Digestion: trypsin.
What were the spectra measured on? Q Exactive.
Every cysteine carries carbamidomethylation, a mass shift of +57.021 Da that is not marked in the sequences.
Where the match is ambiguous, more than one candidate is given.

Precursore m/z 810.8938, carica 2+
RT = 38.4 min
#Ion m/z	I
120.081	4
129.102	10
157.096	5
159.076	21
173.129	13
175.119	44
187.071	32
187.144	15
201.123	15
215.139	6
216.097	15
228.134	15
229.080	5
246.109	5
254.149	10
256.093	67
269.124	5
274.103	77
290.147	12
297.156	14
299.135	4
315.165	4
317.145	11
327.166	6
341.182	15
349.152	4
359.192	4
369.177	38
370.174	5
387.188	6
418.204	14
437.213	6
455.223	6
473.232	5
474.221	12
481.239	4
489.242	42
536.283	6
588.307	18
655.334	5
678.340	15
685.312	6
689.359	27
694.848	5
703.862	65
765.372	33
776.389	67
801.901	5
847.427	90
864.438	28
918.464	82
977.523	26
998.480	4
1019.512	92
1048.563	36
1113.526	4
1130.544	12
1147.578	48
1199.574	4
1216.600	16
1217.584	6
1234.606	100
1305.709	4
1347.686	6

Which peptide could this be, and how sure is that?
DASLSQTAASTVAQDR
Confidence: 99%

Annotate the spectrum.
159.076 is a2, 173.129 is internal SL-CO, 175.119 is y1, 187.071 is b2, 201.123 is internal SL, 216.097 is internal SQ, 246.109 is a3, 256.093 is b3-H2O, 274.103 is b3, 290.147 is y2, 299.135 is internal SQT-H2O, 317.145 is internal SQT, 359.192 is a4, 369.177 is b4-H2O, 387.188 is b4, 418.204 is y3, 474.221 is b5, 489.242 is y4, 588.307 is y5, 685.312 is b7-H2O, 689.359 is y6, 776.389 is y7, 847.427 is y8, 918.464 is y9, 1019.512 is y10, 1130.544 is y11-NH3, 1147.578 is y11, 1216.600 is y12-H2O, 1217.584 is y12-NH3, 1234.606 is y12, 1347.686 is y13

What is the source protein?
Lipoprotein (MXAN_1162, Q1DD51), residues 931 to 946.

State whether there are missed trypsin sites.
No, none.

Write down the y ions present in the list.
y1, y2, y3, y4, y5, y6, y7, y8, y9, y10, y11, y12 and y13.